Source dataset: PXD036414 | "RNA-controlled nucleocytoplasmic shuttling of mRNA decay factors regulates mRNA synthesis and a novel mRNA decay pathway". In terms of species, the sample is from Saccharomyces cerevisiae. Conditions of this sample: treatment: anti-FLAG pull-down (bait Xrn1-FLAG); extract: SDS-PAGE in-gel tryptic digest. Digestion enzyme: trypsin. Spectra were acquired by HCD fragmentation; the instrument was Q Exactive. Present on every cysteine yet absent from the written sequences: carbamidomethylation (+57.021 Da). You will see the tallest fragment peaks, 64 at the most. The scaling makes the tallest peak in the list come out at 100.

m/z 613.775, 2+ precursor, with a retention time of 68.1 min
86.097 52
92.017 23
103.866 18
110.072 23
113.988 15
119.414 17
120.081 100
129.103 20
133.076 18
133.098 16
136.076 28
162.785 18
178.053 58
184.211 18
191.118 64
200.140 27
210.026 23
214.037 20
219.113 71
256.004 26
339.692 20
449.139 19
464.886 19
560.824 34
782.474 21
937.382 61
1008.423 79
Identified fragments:
mz,ion
937.382,y8
1008.423,y9
219.113,b2
129.103,y1-H2O
191.118,a2
86.097,immonium L/I
120.081,immonium F
Candidate: FAAGELCEDSK
Estimated probability: 60%
Lower-ranked matches: something else 40%